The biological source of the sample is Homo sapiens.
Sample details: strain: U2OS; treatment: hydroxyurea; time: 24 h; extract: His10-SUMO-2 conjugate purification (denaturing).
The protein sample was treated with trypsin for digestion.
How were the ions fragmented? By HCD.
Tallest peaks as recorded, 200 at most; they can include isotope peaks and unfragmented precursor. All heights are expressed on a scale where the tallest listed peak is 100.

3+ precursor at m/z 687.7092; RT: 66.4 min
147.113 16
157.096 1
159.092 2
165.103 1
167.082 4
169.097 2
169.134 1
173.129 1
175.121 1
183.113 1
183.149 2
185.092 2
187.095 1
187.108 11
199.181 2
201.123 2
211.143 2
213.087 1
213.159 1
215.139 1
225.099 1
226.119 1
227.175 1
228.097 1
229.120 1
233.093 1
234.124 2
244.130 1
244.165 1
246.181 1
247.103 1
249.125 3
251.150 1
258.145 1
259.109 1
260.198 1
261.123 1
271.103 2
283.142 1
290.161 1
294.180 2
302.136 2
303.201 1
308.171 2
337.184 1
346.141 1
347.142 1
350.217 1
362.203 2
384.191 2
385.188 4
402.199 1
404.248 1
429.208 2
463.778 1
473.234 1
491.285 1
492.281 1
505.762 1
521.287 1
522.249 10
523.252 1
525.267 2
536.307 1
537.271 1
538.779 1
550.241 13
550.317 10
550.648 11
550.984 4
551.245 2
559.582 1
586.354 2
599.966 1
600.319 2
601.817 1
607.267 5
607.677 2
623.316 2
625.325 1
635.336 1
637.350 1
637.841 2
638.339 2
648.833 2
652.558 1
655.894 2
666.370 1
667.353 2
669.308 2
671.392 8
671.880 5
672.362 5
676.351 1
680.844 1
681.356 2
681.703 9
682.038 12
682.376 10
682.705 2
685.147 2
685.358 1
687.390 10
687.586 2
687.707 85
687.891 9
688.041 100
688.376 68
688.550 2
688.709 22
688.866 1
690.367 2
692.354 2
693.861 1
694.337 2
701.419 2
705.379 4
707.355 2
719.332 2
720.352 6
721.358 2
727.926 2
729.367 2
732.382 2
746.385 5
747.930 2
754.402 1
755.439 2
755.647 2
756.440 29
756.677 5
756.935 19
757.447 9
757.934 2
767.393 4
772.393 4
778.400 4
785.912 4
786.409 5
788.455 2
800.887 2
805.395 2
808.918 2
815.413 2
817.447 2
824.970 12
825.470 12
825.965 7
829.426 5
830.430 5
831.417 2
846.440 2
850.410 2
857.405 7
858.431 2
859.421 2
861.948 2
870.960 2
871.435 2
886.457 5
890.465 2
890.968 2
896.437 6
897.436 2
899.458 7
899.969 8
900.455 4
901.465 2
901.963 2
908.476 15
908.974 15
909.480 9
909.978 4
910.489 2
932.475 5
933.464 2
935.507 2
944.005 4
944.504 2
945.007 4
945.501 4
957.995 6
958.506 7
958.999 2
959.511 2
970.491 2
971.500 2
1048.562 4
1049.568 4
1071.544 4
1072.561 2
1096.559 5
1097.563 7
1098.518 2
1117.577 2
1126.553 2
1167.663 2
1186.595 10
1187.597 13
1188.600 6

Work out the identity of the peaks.
147.113 y1 | 157.096 internal-GV | 167.082 internal-SP-H2O | 173.129 internal-LS-CO | 183.113 internal-LS-H2O | 183.149 internal-PL-CO | 185.092 internal-SP | 201.123 internal-LS | 211.143 internal-PL | 246.181 y2 | 251.150 internal-LH | 258.145 internal-TGV | 303.201 y3 | 308.171 internal-GLH | 404.248 y4 | 429.208 b8^2 | 463.778 y9-H2O^2 | 491.285 y5 | 522.249 a5 | 523.252 a5 isotope | 550.241 b5 | 586.354 y6-H2O | 607.267 b6 | 671.392 y12^2 | 680.844 b12^2 | 681.703 parent-H2O^3 | 682.038 parent-NH3^3 | 682.376 parent-NH3^3 isotope | 682.705 parent-NH3^3 2nd isotope | 687.707 parent^3 | 688.041 parent^3 isotope | 688.376 parent^3 2nd isotope | 688.709 parent^3 3rd isotope | 692.354 a7 | 701.419 y7 | 720.352 b7 | 721.358 b7 isotope | 727.926 y13^2 | 729.367 b13^2 | 747.930 y14-NH3^2 | 756.440 y14^2 | 785.912 b14^2 | 786.409 b14^2 isotope | 788.455 y8 | 824.970 y15^2 | 825.470 y15^2 isotope | 825.965 y15^2 2nd isotope | 829.426 b15^2 | 857.405 b8 | 870.960 b16-H2O^2 | 871.435 b16-NH3^2 | 899.458 b17-H2O^2 | 908.476 b17^2 | 908.974 b17^2 isotope | 909.480 b17^2 2nd isotope | 909.978 b17^2 3rd isotope | 957.995 b18^2 | 970.491 b9 | 971.500 b9 isotope | 1117.577 b10

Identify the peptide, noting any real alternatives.
- [Gln->pyro-Glu]-QMGLHGLHLFRSPLSTGVK, probability 99%

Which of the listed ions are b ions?
b5, b6, b7, b8, b9, b10, b12, b13, b14, b15, b17 and b18.